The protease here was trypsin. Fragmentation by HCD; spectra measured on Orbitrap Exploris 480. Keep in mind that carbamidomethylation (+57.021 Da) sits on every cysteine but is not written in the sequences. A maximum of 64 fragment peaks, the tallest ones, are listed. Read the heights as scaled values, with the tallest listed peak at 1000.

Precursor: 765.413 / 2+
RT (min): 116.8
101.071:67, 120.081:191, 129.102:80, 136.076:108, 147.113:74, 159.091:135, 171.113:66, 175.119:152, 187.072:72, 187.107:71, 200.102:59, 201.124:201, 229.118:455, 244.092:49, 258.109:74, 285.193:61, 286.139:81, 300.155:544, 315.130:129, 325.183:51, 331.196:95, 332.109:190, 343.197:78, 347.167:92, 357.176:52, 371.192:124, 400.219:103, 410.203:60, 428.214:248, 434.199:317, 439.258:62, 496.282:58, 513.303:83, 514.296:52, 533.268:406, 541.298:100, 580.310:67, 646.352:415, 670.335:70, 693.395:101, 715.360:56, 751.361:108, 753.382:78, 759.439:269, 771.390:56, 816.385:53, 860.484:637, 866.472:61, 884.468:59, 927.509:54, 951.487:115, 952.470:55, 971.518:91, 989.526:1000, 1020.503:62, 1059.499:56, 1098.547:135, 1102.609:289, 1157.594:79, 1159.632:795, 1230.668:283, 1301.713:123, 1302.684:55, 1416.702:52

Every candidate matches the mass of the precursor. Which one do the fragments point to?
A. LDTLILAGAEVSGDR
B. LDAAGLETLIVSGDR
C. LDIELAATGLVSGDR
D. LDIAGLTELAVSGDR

LDAAGLETLIVSGDR, option B. Ion matches (b and y): 6 for A, 20 for B, 8 for C and 6 for D.

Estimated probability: 99%
Annotation: 171.113 -> int. GL, 175.119 -> y1+, 187.072 -> int. DA, 187.107 -> int. VS, 200.102 -> int. AAG, 201.124 -> a2+, 229.118 -> b2+, 258.109 -> int. DAA, 300.155 -> b3+, 315.130 -> int. DAAG, 343.197 -> a4+, 347.167 -> y3+, 371.192 -> b4+, 400.219 -> a5+, 410.203 -> b5-H2O+, 428.214 -> b5+, 434.199 -> y4+, 513.303 -> a6+, 533.268 -> y5+, 541.298 -> b6+, 646.352 -> y6+, 670.335 -> b7+, 753.382 -> b8-H2O+, 759.439 -> y7+, 771.390 -> b8+, 860.484 -> y8+, 884.468 -> b9+, 971.518 -> y9-H2O+, 989.526 -> y9+, 1102.609 -> y10+, 1159.632 -> y11+, 1230.668 -> y12+, 1301.713 -> y13+